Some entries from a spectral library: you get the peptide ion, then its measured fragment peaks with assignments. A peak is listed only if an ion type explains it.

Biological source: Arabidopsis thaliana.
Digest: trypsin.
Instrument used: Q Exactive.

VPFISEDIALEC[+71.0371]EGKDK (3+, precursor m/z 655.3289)
1063.512 100 = y9
992.476 98 = y8
879.389 81 = y7
1507.697 72 = y13
750.350 70 = y6
754.354 59 = y13(2+)
810.900 56 = y14(2+)
788.385 51 = b7
884.430 48 = y15(2+)
622.308 47 = y16(3+)
1291.619 30 = y11
861.379 26 = y7-H2O
447.265 23 = y4
972.505 21 = b9
1176.595 20 = y10
576.301 18 = y5
901.472 16 = b8
1620.767 16 = y14
932.943 16 = y16(2+)
496.744 13 = y8(2+)
1420.661 12 = y12
532.261 12 = y9(2+)
710.841 10 = y12(2+)
358.216 10 = int(PFI)
646.323 10 = y11(2+)
1045.507 9 = y9-H2O
344.192 8 = b3
558.291 8 = y5-H2O
431.193 8 = y7-H2O(2+)
588.803 7 = y10(2+)
Confidence in the match: very likely

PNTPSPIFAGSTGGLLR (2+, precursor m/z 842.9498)
1372.764 100 = y14
760.432 44 = y8
1188.677 44 = y12
978.539 40 = y10
831.472 34 = y9
515.337 16 = y5
1275.700 13 = y13
686.888 10 = y14(2+)
616.382 8 = y6
1091.621 7 = y11
703.407 5 = y7
594.846 4 = y12(2+)
458.311 4 = y4
Confidence in the match: very likely